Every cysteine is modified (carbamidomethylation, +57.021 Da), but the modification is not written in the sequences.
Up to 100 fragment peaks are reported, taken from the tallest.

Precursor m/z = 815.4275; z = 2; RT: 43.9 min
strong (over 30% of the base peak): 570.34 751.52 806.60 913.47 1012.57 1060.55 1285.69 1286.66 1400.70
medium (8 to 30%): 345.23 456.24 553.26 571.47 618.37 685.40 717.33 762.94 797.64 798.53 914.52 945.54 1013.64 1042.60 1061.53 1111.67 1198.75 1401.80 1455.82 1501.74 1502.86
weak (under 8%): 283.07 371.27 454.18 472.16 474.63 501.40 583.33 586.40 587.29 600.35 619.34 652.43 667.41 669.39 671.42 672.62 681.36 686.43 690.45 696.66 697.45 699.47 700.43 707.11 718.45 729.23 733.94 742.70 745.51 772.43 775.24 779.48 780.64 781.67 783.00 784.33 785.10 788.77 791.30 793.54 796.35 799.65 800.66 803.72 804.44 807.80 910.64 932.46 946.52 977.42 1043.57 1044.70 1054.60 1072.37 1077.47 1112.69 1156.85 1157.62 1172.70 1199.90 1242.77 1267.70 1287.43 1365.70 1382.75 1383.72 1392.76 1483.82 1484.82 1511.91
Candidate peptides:
#1 KTN(+0.98)SSVVVEDNPAIR (near certain)
Modified residues: deamidation on N3
Mass error: +2.1 ppm
Matched intensity: 76%
Backbone bonds with an ion: 11 of 14
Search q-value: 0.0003
Taxon: Staphylococcus aureus
Marked peaks:
- y12+, 1285.69
- y5+, 570.34
- y9+, 1012.57
- parent-H2O++, 806.60
- y8+, 913.47
- b10+, 1060.55
- y13+, 1400.70
- y12+ isotope, 1286.66
- y14++, 751.52
- y6+, 685.40
- y9+ isotope, 1013.64
- y11+, 1198.75
- y8+ isotope, 914.52
- b10+ isotope, 1061.53
- y5+ isotope, 571.47
- y13+ isotope, 1401.80
- b3+, 345.23
- b6+, 618.37
- y14+, 1501.74
- y5-NH3+, 553.26
- y14+ isotope, 1502.86
- b7+, 717.33
- b9+, 945.54
- y10+, 1111.67
- b10-H2O+, 1042.60
- b14+, 1455.82
- y4+, 456.24
- b7-H2O+, 699.47
- y7-H2O+, 796.35
- y6+ isotope, 686.43
- b6-H2O+, 600.35
- y14-H2O+, 1483.82
- y10+ isotope, 1112.69
- y11+ isotope, 1199.90
- y13-H2O+, 1382.75
- b6+ isotope, 619.34
- y12-H2O+, 1267.70
- b9+ isotope, 946.52
- y6-H2O+, 667.41
- b7+ isotope, 718.45

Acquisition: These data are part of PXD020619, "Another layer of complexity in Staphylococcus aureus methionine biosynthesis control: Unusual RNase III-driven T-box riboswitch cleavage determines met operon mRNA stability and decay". Source species: Staphylococcus aureus subsp. aureus str. Newman. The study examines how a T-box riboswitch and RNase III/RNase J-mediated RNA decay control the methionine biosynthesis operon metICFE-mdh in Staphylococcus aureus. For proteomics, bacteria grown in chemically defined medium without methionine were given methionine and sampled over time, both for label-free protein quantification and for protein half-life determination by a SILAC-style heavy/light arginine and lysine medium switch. Recorded for this sample: strain: Newman; material: cells; medium: chemically defined medium without methionine; treatment: methionine addition after methionine deprivation; dose: 10 mM methionine; time: 240 min after methionine addition; method: Orbitrap Elite, label-free. Digestion was done with trypsin. Ions fragmented via CID. Fragment tolerance: 0.5 m/z.